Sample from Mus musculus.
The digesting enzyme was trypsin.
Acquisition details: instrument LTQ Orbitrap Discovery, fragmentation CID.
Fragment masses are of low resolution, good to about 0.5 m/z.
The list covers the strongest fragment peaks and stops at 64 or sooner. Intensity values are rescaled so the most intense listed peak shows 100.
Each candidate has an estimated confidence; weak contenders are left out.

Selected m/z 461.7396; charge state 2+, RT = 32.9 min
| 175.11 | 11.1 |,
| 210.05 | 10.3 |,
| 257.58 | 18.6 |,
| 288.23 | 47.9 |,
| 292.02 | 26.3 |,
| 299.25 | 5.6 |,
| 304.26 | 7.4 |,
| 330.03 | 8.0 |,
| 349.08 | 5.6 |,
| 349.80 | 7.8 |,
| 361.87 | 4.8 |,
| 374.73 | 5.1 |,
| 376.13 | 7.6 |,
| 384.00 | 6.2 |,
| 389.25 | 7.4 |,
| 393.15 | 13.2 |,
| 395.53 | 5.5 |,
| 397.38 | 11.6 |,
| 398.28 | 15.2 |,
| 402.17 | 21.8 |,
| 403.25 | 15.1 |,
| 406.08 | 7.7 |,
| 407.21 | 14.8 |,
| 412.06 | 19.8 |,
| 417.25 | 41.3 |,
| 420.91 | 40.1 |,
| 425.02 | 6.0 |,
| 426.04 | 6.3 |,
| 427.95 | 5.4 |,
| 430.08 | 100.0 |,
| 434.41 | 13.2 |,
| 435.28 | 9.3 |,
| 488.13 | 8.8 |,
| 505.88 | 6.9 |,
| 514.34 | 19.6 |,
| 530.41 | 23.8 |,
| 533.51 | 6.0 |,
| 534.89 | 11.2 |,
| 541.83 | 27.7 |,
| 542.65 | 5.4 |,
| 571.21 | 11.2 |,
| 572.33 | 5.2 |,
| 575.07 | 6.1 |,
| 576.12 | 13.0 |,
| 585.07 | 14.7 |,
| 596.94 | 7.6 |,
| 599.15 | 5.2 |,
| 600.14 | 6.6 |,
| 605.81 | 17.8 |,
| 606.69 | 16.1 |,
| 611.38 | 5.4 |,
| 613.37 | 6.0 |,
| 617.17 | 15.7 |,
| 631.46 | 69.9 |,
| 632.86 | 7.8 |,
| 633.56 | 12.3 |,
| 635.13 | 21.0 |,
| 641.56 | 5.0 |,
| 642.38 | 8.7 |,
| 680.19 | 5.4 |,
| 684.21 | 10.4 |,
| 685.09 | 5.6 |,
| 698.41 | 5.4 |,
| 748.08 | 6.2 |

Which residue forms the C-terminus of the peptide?
R = arginine.

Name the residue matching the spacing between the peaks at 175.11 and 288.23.
Between the peaks lies a gap of 113.12, matching leucine or isoleucine (L/I), for which the residue mass is 113.08.

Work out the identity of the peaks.
175.11 (y1), 288.23 (y2), 292.02 (b2), 393.15 (b3), 417.25 (y3), 488.13 (b4-H2O), 530.41 (y4), 613.37 (y5-H2O), 617.17 (b5-H2O), 631.46 (y5), 635.13 (b5)

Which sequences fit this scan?
[Carbamidomethyl]-SM[Oxidation]TLEIR, highly likely, 85%; or anything else, less likely, 15%